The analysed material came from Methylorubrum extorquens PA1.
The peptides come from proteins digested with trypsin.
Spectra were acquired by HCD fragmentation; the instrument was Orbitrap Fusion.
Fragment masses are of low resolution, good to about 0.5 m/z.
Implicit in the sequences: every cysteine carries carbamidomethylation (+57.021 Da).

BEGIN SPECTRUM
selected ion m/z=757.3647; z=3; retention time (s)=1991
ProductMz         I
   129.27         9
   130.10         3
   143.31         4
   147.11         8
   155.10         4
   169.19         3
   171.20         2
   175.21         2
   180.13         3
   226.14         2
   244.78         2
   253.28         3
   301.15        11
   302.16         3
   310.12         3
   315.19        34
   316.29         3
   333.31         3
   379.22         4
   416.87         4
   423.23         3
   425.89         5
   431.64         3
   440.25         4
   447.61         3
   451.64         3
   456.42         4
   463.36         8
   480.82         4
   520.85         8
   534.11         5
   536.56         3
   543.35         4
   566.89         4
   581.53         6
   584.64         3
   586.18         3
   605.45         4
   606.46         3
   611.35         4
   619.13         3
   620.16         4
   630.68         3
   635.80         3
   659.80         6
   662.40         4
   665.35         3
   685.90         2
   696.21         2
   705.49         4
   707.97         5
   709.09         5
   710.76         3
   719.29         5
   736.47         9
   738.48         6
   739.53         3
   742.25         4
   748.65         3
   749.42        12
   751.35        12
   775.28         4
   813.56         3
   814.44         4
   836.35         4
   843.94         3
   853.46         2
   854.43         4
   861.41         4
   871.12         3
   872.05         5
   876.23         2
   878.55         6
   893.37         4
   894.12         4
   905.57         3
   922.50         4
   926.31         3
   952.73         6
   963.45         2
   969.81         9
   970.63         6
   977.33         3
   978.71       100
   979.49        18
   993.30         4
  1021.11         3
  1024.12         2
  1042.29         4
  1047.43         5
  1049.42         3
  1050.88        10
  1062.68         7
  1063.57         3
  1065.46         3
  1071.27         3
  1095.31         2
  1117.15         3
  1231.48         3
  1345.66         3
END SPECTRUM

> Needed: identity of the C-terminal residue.
Lysine (K).

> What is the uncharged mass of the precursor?
The calculation (m/z − 1.00728) × 3 returns 2269.072 Da.

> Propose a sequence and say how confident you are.
GIDENGRPIYDDANRPGDPAK
Confidence in the match: 0.99

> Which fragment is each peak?
y1 at 147.11 | y3 at 315.19 | y8 at 854.43 | y19(2+) at 1050.88 | b2 at 171.20 | b6 at 586.18 | b7 at 742.25 | b12 at 1345.66 | b18(2+) at 978.71 | y1-18 at 129.27 | b18-18(2+) or b18-17(2+) at 969.81 | precursor-18(3+) at 751.35

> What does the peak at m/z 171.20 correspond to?
The identity of the m/z 171.20 peak is b2: the first 2 residues (GI), charge 1+.